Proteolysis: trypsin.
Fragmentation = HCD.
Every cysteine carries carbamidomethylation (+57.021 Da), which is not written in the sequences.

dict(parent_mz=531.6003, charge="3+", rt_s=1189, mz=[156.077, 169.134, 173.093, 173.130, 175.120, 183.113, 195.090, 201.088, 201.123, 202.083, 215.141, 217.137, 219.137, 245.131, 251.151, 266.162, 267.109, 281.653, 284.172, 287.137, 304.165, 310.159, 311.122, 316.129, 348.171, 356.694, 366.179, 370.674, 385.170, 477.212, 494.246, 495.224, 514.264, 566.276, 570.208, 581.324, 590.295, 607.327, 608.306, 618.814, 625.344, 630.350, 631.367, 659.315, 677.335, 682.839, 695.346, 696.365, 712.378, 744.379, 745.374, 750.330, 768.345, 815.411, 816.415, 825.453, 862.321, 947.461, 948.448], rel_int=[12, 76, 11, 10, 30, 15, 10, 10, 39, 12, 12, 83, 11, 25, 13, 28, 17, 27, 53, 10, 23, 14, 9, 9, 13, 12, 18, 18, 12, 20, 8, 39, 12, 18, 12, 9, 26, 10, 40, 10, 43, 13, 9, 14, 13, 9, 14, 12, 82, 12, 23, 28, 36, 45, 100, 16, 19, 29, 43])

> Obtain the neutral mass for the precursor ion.
1591.779 Da, which is the difference m/z − 1.00728 multiplied by 3.

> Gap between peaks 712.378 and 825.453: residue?
It works out to 113.075, which fits leucine or isoleucine (L/I) (residue mass 113.084).

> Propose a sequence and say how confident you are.
EVHEICISNNIHK [99%]

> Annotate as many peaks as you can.
201.123 is a2; 266.162 is y2-H2O; 284.172 is y2; 316.129 is int. SNN; 348.171 is b3-H2O; 356.694 is y6++; 366.179 is b3; 477.212 is b4-H2O; 495.224 is b4; 590.295 is b5-H2O; 608.306 is b5; 625.344 is y5; 682.839 is y11++; 695.346 is y6-NH3; 712.378 is y6; 750.330 is b6-H2O; 768.345 is b6; 825.453 is y7

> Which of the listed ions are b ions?
b3, b4, b5 and b6.

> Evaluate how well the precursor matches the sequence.
Calc. m/z 531.5998, error +0.9 ppm.

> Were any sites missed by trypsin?
No missed sites.

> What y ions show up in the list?
y2, y5, y6, y7 and y11.